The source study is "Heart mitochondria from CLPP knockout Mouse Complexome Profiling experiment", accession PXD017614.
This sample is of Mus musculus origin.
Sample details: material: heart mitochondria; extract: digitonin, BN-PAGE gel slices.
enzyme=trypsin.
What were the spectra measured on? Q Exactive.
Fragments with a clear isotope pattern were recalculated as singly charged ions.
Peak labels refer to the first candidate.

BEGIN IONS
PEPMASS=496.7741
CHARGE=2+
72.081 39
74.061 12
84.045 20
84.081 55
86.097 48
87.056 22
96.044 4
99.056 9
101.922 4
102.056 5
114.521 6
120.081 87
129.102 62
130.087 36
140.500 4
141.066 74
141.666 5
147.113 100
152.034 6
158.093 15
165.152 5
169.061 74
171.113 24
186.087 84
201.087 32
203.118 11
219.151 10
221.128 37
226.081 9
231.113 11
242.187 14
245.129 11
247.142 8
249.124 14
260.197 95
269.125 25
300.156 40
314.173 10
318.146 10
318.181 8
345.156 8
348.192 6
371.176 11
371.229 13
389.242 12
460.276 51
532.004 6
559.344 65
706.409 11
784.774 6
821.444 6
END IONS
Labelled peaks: y1 (147.11) | y2 (260.20) | y3 (389.24) | y4 (460.28) | y5 (559.34) | y6 (706.41) | b2 (186.09) | y1-H2O (129.10) | y1-NH3 (130.09) | y2-H2O (242.19) | y3-H2O (371.23) | b2-NH3 (169.06) | b3-H2O (269.13) | a2 (158.09) | internal VA (171.11) | internal AE (201.09) | internal FV-CO (219.15) | internal TF-CO (221.13) | internal TF-H2O (231.11) | internal FV (247.14) | internal TF (249.12) | internal VAE (300.16) | internal AEL (314.17) | internal FVA (318.18) | internal TFV (348.19) | imm V (72.08) | imm T (74.06) | imm E-H2O (84.05) | imm K-NH3 (84.08) | imm L/I (86.10) | imm N (87.06) | imm E (102.06) | imm F (120.08)
Suggested sequence: ANTFVAELK
Conf.: 99%
Competing matches: n/a
Molecular formula: C45H73N11O14; Precursor mass error: -0.2 ppm; Intensity explained: 85%; Bond coverage: 7 of 8; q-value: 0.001; Precursor neutral mass: 991.534 Da; Order not fixed by the main ion series: A1-N2